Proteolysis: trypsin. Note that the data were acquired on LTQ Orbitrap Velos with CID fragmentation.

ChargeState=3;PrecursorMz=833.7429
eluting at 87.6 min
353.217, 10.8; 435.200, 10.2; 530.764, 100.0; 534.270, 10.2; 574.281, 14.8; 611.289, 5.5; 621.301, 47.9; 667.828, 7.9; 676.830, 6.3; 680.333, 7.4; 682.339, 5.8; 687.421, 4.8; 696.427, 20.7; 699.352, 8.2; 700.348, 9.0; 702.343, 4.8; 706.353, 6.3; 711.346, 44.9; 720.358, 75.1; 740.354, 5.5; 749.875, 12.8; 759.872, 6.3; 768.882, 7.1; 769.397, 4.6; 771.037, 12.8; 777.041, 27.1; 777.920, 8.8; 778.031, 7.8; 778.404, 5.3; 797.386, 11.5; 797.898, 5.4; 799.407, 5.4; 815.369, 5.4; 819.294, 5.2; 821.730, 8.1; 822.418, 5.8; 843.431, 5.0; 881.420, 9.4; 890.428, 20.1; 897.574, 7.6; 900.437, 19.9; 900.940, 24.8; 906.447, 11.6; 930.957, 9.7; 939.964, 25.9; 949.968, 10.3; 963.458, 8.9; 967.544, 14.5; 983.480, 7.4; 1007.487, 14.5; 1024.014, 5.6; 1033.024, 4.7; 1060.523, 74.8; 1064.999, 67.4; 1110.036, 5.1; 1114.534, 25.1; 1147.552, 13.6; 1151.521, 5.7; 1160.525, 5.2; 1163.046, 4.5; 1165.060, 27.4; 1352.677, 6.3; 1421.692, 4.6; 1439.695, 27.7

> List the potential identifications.
#1 GLTVDDVDSVTHISPGWVSVMER (0.99)

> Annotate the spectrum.
353.217  b4-H2O
435.200  y3
530.764  y9^2
534.270  y4
574.281  y10^2
611.289  b12-H2O^2
621.301  y5
667.828  b13-H2O^2
676.830  b13^2
682.339  b7-H2O
699.352  y12^2
700.348  b7
711.346  b14-H2O^2
749.875  y13^2
759.872  b15-H2O^2
768.882  b15^2
777.041  y21^3
797.386  b16^2
799.407  y14^2
815.369  b8
881.420  b17-H2O^2
890.428  b17^2
900.437  y16^2
900.940  y16^2 M+1
906.447  y7
930.957  b18-H2O^2
939.964  b18^2
949.968  y17^2
963.458  y8
983.480  b19^2
1007.487  y18^2
1024.014  b20-H2O^2
1033.024  b20^2
1060.523  y9
1064.999  y19^2
1114.534  y20^2
1147.552  y10
1163.046  b22^2
1165.060  y21^2
1352.677  b13
1421.692  b14-H2O
1439.695  b14